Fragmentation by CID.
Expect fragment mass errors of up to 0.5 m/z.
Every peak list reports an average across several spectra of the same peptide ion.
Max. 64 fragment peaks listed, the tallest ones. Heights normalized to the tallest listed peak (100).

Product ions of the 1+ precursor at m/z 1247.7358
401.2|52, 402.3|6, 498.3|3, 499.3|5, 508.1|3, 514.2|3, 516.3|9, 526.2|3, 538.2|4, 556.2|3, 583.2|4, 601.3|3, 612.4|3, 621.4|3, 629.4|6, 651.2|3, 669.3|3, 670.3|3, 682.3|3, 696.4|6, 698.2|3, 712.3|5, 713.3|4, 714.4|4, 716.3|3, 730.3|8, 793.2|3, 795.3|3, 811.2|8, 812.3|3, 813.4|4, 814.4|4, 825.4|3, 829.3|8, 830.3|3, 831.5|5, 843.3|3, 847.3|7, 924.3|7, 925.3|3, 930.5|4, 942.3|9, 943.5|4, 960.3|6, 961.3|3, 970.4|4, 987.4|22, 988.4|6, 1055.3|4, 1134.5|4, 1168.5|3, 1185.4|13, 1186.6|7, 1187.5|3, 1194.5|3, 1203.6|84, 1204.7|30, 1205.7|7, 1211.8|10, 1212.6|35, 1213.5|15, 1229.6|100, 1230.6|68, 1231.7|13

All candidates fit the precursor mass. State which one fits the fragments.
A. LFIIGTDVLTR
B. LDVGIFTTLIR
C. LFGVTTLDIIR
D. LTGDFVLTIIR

Choice C (LFGVTTLDIIR). In terms of matched b and y ions, the counts are 2 for A, 5 for B, 10 for C and 5 for D.

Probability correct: 99%
Assignments: 401.2 y3, 402.3 y3 iso1, 516.3 y4, 942.3 b9-H2O, 987.4 y9, 988.4 y9 iso1, 1229.6 p-H2O